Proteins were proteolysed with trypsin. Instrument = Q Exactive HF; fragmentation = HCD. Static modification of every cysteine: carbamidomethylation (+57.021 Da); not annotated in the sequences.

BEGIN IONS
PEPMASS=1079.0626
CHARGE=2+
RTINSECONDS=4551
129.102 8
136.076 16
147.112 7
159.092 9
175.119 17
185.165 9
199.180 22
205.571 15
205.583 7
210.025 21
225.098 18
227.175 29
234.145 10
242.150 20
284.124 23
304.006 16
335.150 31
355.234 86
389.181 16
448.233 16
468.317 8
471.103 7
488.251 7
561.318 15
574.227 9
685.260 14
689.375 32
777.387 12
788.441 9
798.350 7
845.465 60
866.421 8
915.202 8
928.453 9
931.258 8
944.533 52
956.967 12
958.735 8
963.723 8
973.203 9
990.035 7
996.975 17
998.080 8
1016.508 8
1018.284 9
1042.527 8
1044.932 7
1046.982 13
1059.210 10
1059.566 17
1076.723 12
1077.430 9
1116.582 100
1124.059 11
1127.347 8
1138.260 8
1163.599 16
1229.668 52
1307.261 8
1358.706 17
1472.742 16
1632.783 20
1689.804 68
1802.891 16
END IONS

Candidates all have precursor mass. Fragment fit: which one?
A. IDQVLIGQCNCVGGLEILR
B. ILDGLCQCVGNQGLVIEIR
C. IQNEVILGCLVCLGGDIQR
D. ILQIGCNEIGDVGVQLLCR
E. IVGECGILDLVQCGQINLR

The peptide is ILQIGCNEIGDVGVQLLCR (D).

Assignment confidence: near certain, 99%
Matched peaks:
ion	m/z
y10	1116.58
b3	355.23
y15	1689.80
y7	845.47
y8	944.53
y11	1229.67
y5	689.38
y2	335.15
b2	227.18
a2	199.18
y14	1632.78
int LQ	242.15
y1	175.12
y12	1358.71
y9	1059.57
y13	1472.74
y16	1802.89
y3	448.23
y4	561.32
y17-H2O++	956.97
b8	928.45
y6	788.44
b4	468.32
y9-NH3	1042.53